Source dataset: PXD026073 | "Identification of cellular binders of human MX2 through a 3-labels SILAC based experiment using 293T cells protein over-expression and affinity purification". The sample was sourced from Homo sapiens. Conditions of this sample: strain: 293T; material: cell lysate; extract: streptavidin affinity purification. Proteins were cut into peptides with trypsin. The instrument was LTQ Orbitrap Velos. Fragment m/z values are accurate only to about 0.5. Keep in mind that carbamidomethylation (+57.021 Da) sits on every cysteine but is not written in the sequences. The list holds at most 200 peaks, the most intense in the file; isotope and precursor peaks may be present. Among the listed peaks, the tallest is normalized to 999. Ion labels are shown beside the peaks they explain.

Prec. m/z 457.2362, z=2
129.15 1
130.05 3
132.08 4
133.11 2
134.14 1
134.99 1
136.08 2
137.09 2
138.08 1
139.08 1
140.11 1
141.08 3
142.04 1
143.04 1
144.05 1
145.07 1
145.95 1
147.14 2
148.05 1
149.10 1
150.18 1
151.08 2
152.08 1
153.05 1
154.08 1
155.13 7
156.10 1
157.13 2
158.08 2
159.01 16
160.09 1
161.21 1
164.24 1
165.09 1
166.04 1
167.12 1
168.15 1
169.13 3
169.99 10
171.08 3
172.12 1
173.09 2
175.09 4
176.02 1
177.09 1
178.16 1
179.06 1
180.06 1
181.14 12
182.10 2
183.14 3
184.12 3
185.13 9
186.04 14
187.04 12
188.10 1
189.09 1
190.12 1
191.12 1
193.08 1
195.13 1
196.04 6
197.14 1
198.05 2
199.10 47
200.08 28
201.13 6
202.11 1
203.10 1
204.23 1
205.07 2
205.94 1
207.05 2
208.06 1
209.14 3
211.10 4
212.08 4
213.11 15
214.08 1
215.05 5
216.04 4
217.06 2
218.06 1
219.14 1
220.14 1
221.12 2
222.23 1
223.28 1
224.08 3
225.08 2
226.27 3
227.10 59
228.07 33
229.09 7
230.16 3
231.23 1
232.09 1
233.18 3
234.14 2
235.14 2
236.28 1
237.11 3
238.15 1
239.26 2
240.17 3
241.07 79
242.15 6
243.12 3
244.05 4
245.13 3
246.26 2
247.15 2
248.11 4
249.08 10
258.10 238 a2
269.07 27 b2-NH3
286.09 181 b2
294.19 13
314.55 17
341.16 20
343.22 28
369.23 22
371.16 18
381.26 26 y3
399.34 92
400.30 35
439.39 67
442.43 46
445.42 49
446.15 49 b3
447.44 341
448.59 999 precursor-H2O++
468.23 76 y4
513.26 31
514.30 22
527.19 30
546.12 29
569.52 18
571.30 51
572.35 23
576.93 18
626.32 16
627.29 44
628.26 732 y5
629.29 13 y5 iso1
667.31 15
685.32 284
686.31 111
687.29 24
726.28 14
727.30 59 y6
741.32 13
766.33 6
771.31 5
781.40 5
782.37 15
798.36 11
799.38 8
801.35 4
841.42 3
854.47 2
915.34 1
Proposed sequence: WVCSSLR[Label:13C(6)]
Conf.: 99%
Runners-up: nothing close
PTMs: a heavy SILAC label on R7; Molecular formula: C33[13C]6H62N12O11S; Monoisotopic mass: 912.4583 Da; Backbone bonds with an ion: 4 of 6; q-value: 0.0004; From protein: Fatty acid synthase (FASN, P49327); Position in protein: 1546-1552; Residues whose order the peaks leave open: S5-R7